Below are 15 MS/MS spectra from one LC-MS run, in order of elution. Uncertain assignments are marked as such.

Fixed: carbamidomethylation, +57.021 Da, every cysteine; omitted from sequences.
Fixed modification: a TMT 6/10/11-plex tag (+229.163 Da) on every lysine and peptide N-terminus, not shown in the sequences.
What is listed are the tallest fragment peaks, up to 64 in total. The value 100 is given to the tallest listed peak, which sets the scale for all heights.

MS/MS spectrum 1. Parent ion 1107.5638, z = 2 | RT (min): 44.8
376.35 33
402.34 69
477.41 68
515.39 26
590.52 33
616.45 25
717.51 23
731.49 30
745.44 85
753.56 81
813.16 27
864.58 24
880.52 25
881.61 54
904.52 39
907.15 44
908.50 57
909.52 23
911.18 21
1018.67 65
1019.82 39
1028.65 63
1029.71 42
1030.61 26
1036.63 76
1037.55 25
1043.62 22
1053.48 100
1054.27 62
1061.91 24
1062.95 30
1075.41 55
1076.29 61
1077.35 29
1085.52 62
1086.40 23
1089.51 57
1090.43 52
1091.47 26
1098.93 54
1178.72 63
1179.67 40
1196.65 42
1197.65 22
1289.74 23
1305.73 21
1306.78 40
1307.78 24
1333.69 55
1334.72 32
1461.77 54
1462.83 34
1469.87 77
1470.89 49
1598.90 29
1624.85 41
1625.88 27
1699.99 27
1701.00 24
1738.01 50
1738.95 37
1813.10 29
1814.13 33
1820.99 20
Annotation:
376.35,y1
477.41,y2
590.52,y3
753.56,y4
881.61,y5
1018.67,y6
1178.72,y7
1306.78,y8
1469.87,y9
1598.90,y10
1699.99,y11
1813.10,y12
907.15,y12^2
402.34,b2
515.39,b3
616.45,b4
745.44,b5
908.50,b6
1036.63,b7
1196.65,b8
1333.69,b9
1461.77,b10
731.49,b10^2
1624.85,b11
813.16,b11^2
1738.01,b12
864.58,y5-NH3
1289.74,y8-NH3
1820.99,b13-H2O
911.18,b13-H2O^2
717.51,a5
880.52,a6
1305.73,a9
1098.93,precursor-H2O^2
909.52,b6 M+1
1019.82,y6 M+1
1037.55,b7 M+1
1179.67,y7 M+1
1197.65,b8 M+1
1307.78,y8 M+1
1334.72,b9 M+1
1462.83,b10 M+1
1470.89,y9 M+1
1625.88,b11 M+1
1701.00,y11 M+1
1738.95,b12 M+1
1814.13,y12 M+1
Interpretation: GN[+0.9840]ITEYQCHQYITK 99%
Error: -2.8 ppm; Precursor neutral mass: 2213.113 Da

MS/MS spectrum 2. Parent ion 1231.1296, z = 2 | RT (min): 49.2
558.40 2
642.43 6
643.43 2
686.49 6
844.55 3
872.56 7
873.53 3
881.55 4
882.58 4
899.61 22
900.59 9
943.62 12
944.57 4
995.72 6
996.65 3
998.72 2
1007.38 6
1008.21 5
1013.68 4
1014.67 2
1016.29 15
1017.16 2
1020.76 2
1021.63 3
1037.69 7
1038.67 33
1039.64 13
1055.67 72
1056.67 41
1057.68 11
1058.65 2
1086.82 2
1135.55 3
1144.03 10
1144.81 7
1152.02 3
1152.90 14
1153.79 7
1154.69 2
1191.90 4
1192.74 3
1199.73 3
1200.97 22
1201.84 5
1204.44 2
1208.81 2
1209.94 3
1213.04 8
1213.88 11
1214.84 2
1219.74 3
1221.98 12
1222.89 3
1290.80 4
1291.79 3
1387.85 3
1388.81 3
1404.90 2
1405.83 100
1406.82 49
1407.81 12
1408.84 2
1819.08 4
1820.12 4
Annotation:
642.43,y5
998.72,y8
1055.67,y9
1404.90,y12
1016.29,y17^2
558.40,b3
686.49,b4
872.56,b5
943.62,b6
1219.74,b8
1290.80,b9
1405.83,b10
1819.08,b14
1144.03,b18^2
1037.69,y9-H2O
1038.67,b7-H2O
1388.81,b10-NH3
844.55,a5
1221.98,precursor-H2O^2
643.43,y5 M+1
873.53,b5 M+1
944.57,b6 M+1
1291.79,b9 M+1
1406.82,b10 M+1
1820.12,b14 M+1
Interpretation: AEQQWALYADGSIRPQQNR isolated at M+1 99%
Precursor neutral mass: 2460.245 Da (M+1 peak)

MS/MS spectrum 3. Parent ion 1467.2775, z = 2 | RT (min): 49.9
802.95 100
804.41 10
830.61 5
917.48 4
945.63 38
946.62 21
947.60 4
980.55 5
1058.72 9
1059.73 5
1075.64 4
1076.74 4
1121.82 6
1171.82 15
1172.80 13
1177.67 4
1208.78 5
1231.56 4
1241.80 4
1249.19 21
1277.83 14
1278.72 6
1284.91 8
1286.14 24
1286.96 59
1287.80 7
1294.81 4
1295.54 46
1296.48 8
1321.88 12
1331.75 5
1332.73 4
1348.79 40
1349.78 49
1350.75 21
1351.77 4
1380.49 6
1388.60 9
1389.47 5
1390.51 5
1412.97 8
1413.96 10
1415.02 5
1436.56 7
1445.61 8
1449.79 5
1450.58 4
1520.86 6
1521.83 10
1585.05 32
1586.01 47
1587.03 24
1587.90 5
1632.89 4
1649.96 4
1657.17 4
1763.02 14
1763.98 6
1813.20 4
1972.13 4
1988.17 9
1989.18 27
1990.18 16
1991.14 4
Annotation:
1177.67,y11
1349.78,y13
1521.83,y15
1649.96,y16
1763.02,y17
1989.18,y19
1295.54,y22^2
830.61,b3
945.63,b4
1058.72,b5
1171.82,b6
1284.91,b7
1412.97,b8
1585.05,b10
1208.78,b19^2
1331.75,y13-H2O
1632.89,y16-NH3
1972.13,y19-NH3
1988.17,a15
946.62,b4 M+1
1059.73,b5 M+1
1172.80,b6 M+1
1350.75,y13 M+1
1763.98,y17 M+1
1990.18,y19 M+1
Interpretation: DQKDLILQGDATTGTDGN[+0.9840]LELTR 85%; or DQKDLILQ[+0.9840]GDATTGTDGNLELTR 5%
Too few site-determining ions to place the modification firmly.
Error: +0.3 ppm; Precursor neutral mass: 2932.540 Da

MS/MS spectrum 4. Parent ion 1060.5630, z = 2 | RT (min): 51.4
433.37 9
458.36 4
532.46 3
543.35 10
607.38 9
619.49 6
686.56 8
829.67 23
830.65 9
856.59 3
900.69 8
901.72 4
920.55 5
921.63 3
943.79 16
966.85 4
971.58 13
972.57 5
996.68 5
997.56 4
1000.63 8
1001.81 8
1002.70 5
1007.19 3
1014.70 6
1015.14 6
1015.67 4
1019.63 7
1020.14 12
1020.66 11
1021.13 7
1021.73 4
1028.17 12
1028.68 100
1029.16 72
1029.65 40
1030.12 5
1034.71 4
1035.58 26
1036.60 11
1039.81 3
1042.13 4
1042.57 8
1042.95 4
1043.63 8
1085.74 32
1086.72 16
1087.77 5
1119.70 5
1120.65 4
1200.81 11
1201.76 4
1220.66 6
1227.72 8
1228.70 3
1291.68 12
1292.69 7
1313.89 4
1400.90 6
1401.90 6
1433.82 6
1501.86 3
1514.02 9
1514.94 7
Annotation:
433.37,y2
532.46,y3
619.49,y4
829.67,y6
900.69,y7
1014.70,y8
1085.74,y9
543.35,y9^2
1200.81,y10
1313.89,y11
1400.90,y12
1514.02,y13
607.38,b3
920.55,b6
1035.58,b7
1220.66,b9
1291.68,b10
1501.86,b12
996.68,y8-H2O
830.65,y6 M+1
901.72,y7 M+1
921.63,b6 M+1
1036.60,b7 M+1
1086.72,y9 M+1
1201.76,y10 M+1
1292.69,b10 M+1
1401.90,y12 M+1
1514.94,y13 M+1
Interpretation: DM[+15.9949]N[+0.9840]ISLDANAPLSVGK 95%
Error: -5.8 ppm; Precursor neutral mass: 2119.111 Da

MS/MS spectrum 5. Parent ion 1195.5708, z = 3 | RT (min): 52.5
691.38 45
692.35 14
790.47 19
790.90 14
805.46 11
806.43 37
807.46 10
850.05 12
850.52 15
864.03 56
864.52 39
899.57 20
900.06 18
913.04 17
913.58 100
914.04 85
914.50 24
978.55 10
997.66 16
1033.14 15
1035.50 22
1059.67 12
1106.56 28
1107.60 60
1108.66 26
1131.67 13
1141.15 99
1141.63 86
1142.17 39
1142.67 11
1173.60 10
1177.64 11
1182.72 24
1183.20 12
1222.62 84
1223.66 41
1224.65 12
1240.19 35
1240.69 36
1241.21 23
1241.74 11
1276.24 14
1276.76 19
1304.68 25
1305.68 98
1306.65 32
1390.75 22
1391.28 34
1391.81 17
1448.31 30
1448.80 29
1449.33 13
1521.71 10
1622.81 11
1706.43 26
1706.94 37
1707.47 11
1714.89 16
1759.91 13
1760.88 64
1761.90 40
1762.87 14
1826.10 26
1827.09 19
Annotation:
805.46,y7
1759.91,y18
1107.60,b7
1222.62,b8
790.47,b9^2
864.03,b10^2
1826.10,b11
913.58,b11^2
997.66,b13^2
1033.14,b14^2
1141.15,b16^2
1240.69,b18^2
1276.24,b19^2
1390.75,b22^2
1448.31,b23^2
1304.68,y13 or b20^2
1108.66,b7 M+1
1223.66,b8 M+1
1827.09,b11 M+1
Interpretation: IGYWNEDDKFVPAATDAQAGGDN[+0.9840]SSVQNR 40%; or IGYWNEDDKFVPAATDAQAGGDNSSVQN[+0.9840]R 35%; or IGYWNEDDKFVPAATDAQAGGDNSSVQ[+0.9840]NR 10%
Too few site-determining ions to place the modification firmly.
Precursor neutral mass: 3583.691 Da

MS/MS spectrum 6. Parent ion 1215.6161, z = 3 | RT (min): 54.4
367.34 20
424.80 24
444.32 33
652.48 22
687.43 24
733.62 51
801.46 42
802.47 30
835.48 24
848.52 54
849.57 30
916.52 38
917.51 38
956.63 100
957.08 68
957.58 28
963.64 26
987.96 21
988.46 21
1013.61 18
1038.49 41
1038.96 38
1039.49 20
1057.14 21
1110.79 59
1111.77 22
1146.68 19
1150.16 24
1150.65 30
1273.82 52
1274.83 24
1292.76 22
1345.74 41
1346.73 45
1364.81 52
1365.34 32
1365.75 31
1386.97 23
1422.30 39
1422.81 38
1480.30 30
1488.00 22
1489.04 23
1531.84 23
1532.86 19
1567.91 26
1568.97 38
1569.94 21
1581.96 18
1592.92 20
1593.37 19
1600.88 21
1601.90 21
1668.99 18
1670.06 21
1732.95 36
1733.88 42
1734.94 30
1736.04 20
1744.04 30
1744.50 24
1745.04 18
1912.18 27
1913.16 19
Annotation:
733.62,y2
367.34,y2^2
848.52,y3
424.80,y3^2
963.64,y4
1110.79,y5
1273.82,y6
1386.97,y7
1488.00,y8
1744.04,y10
1912.18,y12
956.63,y12^2
1013.61,y13^2
1057.14,y14^2
1150.16,y15^2
1364.81,y19^2
1422.30,y20^2
1600.88,y23^2
444.32,b2
801.46,b5
916.52,b6
1345.74,b10
1531.84,b11
1732.95,b13
849.57,y3 M+1
1111.77,y5 M+1
1274.83,y6 M+1
1489.04,y8 M+1
1532.86,b11 M+1
1733.88,b13 M+1
1913.16,y12 M+1
Interpretation: VDQNDN[+0.9840]TSLQWSNPAQQTLYFDDKK isolated at M+1 70%; or VDQN[+0.9840]DN[+0.9840]TSLQWSNPAQQTLYFDDKK 10%
Precursor neutral mass: 3643.826 Da (M+1 peak)

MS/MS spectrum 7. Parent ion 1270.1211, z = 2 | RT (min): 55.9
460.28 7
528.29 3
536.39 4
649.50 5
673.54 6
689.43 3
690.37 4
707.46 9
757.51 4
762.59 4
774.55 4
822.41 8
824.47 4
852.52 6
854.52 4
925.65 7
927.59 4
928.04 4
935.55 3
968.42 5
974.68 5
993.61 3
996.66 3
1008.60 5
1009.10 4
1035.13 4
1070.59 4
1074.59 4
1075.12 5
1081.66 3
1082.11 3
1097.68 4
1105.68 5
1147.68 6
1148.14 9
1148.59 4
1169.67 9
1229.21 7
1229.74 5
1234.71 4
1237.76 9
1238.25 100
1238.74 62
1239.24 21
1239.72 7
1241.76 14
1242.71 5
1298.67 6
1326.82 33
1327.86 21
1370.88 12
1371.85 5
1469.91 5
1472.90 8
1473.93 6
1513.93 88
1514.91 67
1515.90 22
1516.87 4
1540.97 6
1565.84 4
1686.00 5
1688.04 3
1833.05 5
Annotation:
536.39,y2
649.50,y3
762.59,y4
925.65,y5
996.66,y6
1097.68,y7
1241.76,y9
1370.88,y10
1469.91,y11
1540.97,y12
1688.04,y13
460.28,b2
689.43,b4
852.52,b5
1070.59,b7
1169.67,b8
1298.67,b9
1833.05,y14-H2O
824.47,a5
1242.71,y9 M+1
1371.85,y10 M+1
Interpretation: DN[+0.9840]QTYM[+15.9949]AVEGSTAYLLCK 85%
Error: -4.4 ppm; Precursor neutral mass: 2538.228 Da

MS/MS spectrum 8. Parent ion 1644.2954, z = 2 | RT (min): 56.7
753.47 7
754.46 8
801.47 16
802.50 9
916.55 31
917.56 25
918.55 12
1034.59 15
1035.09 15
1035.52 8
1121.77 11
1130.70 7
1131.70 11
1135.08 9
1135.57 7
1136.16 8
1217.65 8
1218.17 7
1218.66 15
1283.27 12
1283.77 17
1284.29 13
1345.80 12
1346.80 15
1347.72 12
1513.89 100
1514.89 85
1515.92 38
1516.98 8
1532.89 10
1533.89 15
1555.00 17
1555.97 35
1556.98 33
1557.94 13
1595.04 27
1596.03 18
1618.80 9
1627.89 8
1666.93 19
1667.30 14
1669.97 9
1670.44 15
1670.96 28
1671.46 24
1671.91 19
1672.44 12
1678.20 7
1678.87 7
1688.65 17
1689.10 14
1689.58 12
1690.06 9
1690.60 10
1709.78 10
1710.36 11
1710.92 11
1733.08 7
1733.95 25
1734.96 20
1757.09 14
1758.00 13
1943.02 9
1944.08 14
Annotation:
753.47,y4
1130.70,y7
1555.00,y11
1669.97,y12
1757.09,y13
1943.02,y14
801.47,b5
1217.65,b9
1345.80,b10
1618.80,b12
1733.95,b13
1513.89,b11-H2O
916.55,y5 or b6
802.50,b5 M+1
1514.89,b11-H2O M+1
1734.96,b13 M+1
1758.00,y13 M+1
Interpretation: VDQNDN[+0.9840]TSLQWSN[+0.9840]PAQQTLYFDDK 20%; or VDQN[+0.9840]DNTSLQWSN[+0.9840]PAQQTLYFDDK 20%; or VDQNDN[+0.9840]TSLQWSNPAQQTLYFDDK isolated at M+1 5%; or VDQNDN[+0.9840]TSLQWSNPAQQ[+0.9840]TLYFDDK 5%
Precursor neutral mass: 3286.576 Da

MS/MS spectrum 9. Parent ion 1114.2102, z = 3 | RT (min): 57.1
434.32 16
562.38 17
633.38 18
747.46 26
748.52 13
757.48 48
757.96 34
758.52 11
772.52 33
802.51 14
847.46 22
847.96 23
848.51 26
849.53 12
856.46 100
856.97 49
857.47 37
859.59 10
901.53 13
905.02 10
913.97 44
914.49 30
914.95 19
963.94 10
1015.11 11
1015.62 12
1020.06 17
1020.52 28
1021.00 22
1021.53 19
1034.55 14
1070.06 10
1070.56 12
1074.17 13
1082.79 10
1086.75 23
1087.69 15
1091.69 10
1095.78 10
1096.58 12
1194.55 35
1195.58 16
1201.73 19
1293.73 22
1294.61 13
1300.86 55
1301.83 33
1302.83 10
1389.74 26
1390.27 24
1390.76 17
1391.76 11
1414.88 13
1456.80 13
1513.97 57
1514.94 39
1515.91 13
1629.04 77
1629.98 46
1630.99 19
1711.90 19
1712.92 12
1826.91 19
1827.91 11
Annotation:
434.32,y4
562.38,y5
633.38,y6
747.46,y7
848.51,y8
1034.55,y10
1194.55,y11
1293.73,y12
1456.80,y13
1711.90,y16
856.46,y16^2
1826.91,y17
913.97,y17^2
1020.52,y19^2
1070.06,y20^2
772.52,b5
859.59,b6
1086.75,b8
1201.73,b9
1300.86,b10
1414.88,b11
1513.97,b12
757.48,b12^2
1629.04,b13
1389.74,b24^2
901.53,y9-H2O
847.46,y16-H2O^2
905.02,y17-H2O^2
1015.11,b17-H2O^2
748.52,y7 M+1
849.53,y8 M+1
1087.69,b8 M+1
1195.58,y11 M+1
1294.61,y12 M+1
1301.83,b10 M+1
1514.94,b12 M+1
1629.98,b13 M+1
1712.92,y16 M+1
1827.91,y17 M+1
Interpretation: SQLTISNLDVNVDPGTYVCN[+0.9840]ATNAQGTTR isolated at M+1 60%; or SQLTISNLDVN[+0.9840]VDPGTYVCN[+0.9840]ATNAQGTTR 10%
The 1 Da shift has two readings: isotope or deamidation.
Precursor neutral mass: 3339.609 Da (M+1 peak)

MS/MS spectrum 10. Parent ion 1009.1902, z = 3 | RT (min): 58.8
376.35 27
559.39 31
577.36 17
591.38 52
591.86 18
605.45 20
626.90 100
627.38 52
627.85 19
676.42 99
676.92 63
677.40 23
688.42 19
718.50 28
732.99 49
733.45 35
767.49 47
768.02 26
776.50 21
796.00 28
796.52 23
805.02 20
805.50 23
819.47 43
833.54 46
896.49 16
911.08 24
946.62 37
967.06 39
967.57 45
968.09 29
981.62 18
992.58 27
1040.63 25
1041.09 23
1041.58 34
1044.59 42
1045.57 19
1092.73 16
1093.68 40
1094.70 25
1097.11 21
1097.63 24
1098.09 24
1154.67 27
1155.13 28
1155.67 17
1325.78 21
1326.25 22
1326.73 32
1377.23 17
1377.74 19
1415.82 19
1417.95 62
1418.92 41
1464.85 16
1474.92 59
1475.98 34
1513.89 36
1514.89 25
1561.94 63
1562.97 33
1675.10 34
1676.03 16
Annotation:
376.35,y1
718.50,y4
833.54,y5
946.62,y6
1093.68,y7
1417.95,y10
1474.92,y11
1561.94,y12
1675.10,y13
559.39,b3
688.42,b4
819.47,b5
1044.59,b7
591.38,b8^2
626.90,b9^2
676.42,b10^2
1464.85,b11
732.99,b11^2
776.50,b12^2
805.02,b13^2
967.06,b16^2
1040.63,b17^2
1097.11,b18^2
1154.67,b19^2
1325.78,b22^2
767.49,b12-H2O^2
796.00,b13-H2O^2
1045.57,b7 M+1
1094.70,y7 M+1
1418.92,y10 M+1
1475.98,y11 M+1
1562.97,y12 M+1
1676.03,y13 M+1
Interpretation: VDDEMPQHAVLSGPNLFIN[+0.9840]NLN[+0.9840]K 55%; or VDDEMPQHAVLSGPNLFIN[+0.9840]N[+0.9840]LNK 40%
Too few site-determining ions to place the modification firmly.
Precursor neutral mass: 3024.549 Da

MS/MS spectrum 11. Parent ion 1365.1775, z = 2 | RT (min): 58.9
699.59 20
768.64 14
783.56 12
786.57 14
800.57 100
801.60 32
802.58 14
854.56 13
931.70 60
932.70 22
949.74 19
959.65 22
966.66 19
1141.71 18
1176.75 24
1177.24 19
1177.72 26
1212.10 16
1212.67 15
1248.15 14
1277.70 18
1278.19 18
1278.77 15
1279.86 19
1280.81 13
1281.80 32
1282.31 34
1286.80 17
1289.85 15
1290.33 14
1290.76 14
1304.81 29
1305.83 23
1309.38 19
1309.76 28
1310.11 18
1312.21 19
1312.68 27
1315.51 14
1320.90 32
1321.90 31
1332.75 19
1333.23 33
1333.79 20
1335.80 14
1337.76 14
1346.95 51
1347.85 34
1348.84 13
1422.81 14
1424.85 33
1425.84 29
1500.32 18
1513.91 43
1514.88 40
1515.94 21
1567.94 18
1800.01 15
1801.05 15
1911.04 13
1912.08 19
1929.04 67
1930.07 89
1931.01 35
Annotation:
966.66,y8
1337.76,y11
1424.85,y12
1800.01,y15
1929.04,y16
800.57,b5
1304.81,b9
931.70,b14^2
1911.04,y16-H2O
1912.08,y16-NH3
783.56,b5-NH3
1286.80,b9-H2O
801.60,b5 M+1
1305.83,b9 M+1
1425.84,y12 M+1
1801.05,y15 M+1
1930.07,y16 M+1
Interpretation: AREVDEVFESQNEVFFFPGPR isolated at M+1 70%
Precursor neutral mass: 2728.340 Da (M+1 peak)

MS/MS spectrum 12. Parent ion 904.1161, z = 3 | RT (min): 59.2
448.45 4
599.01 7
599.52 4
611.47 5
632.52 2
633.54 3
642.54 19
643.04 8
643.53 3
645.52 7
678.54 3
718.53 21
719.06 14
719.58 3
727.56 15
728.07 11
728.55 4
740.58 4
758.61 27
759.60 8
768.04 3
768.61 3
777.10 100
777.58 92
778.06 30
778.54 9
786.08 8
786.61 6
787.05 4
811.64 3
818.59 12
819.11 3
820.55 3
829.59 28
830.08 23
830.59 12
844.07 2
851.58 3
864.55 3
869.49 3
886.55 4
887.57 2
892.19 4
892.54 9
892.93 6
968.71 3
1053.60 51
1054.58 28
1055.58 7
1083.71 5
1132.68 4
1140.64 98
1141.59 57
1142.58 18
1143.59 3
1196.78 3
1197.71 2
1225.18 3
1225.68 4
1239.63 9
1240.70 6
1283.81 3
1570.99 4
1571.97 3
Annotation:
448.45,y3
611.47,y4
869.49,y6
1053.60,y8
1140.64,y9
1239.63,y10
645.52,b5
758.61,b6
968.71,b8
1083.71,b9
1196.78,b10
1283.81,b11
642.54,b11^2
1570.99,b14
786.08,b14^2
829.59,b15^2
1225.18,b21^2
851.58,y6-H2O
633.54,b11-H2O^2
727.56,b13-H2O^2
777.10,b14-H2O^2
759.60,b6 M+1
1054.58,y8 M+1
1141.59,y9 M+1
1240.70,y10 M+1
1571.97,b14 M+1
Interpretation: SGN[+0.9840]GVLPLN[+0.9840]LSSTVSPSEEYWSR 90%
Error: -2.6 ppm; Precursor neutral mass: 2709.326 Da

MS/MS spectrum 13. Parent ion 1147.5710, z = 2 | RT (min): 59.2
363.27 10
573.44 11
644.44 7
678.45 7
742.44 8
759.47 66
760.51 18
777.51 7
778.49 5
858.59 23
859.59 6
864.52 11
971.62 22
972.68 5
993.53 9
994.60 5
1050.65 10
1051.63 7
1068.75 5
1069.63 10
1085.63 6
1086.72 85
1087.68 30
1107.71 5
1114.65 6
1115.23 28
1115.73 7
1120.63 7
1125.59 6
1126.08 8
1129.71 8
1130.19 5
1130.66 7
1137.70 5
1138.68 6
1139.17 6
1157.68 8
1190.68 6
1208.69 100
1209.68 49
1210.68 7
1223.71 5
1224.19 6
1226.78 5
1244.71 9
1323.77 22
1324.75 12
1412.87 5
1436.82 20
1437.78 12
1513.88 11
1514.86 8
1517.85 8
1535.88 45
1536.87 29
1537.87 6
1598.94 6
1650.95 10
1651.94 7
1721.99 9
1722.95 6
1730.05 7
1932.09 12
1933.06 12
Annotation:
363.27,y3
678.45,y6
777.51,y7
864.52,y8
1050.65,y9
1137.70,y10
1208.69,y11
1323.77,y12
1436.82,y13
1535.88,y14
1650.95,y15
1721.99,y16
573.44,b3
644.44,b4
759.47,b5
858.59,b6
971.62,b7
1086.72,b8
1157.68,b9
1244.71,b10
1730.05,b14
1932.09,b16
1120.63,y10-NH3
1190.68,y11-H2O
742.44,b5-NH3
1068.75,b8-H2O
1069.63,b8-NH3
1226.78,b10-H2O
1412.87,b11-H2O
1598.94,b13-H2O
1129.71,a9
1138.68,precursor-H2O^2
778.49,y7 M+1
859.59,b6 M+1
972.68,b7 M+1
1051.63,y9 M+1
1087.68,b8 M+1
1209.68,y11 M+1
1324.75,y12 M+1
1437.78,y13 M+1
1536.87,y14 M+1
1651.94,y15 M+1
1722.95,y16 M+1
Interpretation: NTQADVIN[+0.9840]ASWSVLSN[+0.9840]STR 99%
Error: -5.0 ppm; Precursor neutral mass: 2293.127 Da

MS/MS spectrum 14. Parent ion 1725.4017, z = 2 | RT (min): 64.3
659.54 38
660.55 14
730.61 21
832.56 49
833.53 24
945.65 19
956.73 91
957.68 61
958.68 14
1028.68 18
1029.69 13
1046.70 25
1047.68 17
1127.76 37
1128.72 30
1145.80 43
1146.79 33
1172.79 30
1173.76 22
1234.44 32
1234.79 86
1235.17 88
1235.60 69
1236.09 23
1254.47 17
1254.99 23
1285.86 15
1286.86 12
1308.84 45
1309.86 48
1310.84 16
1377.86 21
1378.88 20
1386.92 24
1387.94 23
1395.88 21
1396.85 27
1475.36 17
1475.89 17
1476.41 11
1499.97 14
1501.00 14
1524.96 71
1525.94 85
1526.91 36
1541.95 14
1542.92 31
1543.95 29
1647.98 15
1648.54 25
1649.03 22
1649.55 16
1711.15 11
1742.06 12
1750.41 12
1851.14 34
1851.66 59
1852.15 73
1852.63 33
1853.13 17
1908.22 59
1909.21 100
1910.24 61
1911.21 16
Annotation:
659.54,y4
730.61,y5
956.73,y7
1172.79,y9
1285.86,y10
1386.92,y11
1499.97,y12
1908.22,y16
1309.86,y22^2
832.56,b5
945.65,b6
1046.70,b7
1145.80,b8
1308.84,b9
1395.88,b10
1542.92,b11
1028.68,b7-H2O
1127.76,b8-H2O
1377.86,b10-H2O
1524.96,b11-H2O
1525.94,b11-NH3
660.55,y4 M+1
833.53,b5 M+1
957.68,y7 M+1
1047.68,b7 M+1
1128.72,b8-H2O M+1
1146.79,b8 M+1
1173.76,y9 M+1
1286.86,y10 M+1
1387.94,y11 M+1
1501.00,y12 M+1
1526.91,b11-NH3 M+1
1543.95,b11 M+1
Interpretation: ETQEN[+0.9840]LTVYSFPTPLLTLSEPEAPEGK 85%; or ETQ[+0.9840]ENLTVYSFPTPLLTLSEPEAPEGK 10%
Too few site-determining ions to place the modification firmly.
Error: -0.5 ppm; Precursor neutral mass: 3448.789 Da

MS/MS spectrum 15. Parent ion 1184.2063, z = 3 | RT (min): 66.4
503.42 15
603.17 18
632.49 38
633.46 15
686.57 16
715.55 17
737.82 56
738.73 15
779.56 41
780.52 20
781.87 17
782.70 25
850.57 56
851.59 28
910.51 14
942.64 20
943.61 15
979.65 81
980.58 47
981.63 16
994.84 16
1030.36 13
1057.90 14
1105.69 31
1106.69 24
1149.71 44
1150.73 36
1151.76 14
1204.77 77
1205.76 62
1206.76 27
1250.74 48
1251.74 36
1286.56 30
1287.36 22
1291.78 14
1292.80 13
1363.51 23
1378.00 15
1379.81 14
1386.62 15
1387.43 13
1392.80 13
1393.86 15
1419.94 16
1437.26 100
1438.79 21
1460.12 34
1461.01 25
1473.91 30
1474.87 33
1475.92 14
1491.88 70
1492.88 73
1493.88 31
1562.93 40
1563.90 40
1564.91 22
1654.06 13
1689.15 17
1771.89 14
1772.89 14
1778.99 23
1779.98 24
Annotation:
503.42,y4
632.49,y5
779.56,y6
850.57,y7
979.65,y8
1149.71,y10
1250.74,y11
1379.81,y12
1771.89,y16
994.84,y18^2
1030.36,y19^2
942.64,b5
1105.69,b6
1204.77,b7
603.17,b7^2
1291.78,b8
1392.80,b9
1491.88,b10
1562.93,b11
1778.99,b13
1057.90,b16^2
1286.56,b21^2
1386.62,b23^2
1460.12,b24^2
1473.91,b10-H2O
1474.87,b10-NH3
633.46,y5 M+1
780.52,y6 M+1
851.59,y7 M+1
943.61,b5 M+1
980.58,y8 M+1
1106.69,b6 M+1
1205.76,b7 M+1
1251.74,y11 M+1
1292.80,b8 M+1
1475.92,b10-NH3 M+1
1492.88,b10 M+1
1563.90,b11 M+1
1772.89,y16 M+1
1779.98,b13 M+1
Interpretation: YFN[+0.9840]WTYVSTVASEGDYGETGIEAFEQEAR isolated at M+1 90%
Precursor neutral mass: 3549.597 Da (M+1 peak)

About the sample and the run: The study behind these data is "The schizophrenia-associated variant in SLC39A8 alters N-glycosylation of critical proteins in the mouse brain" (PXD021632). Recorded for this sample: organism: Mus musculus; material: cerebral cortex; time: adult; extract: N-glycopeptides (HILIC and multi-lectin enrichment, PNGase F deglycosylated); fraction: 8. Peptides were produced with trypsin as the protease. For these measurements the instrument was Orbitrap Fusion Lumos and fragmentation was done by CID. Fragment m/z values are accurate only to about 0.5.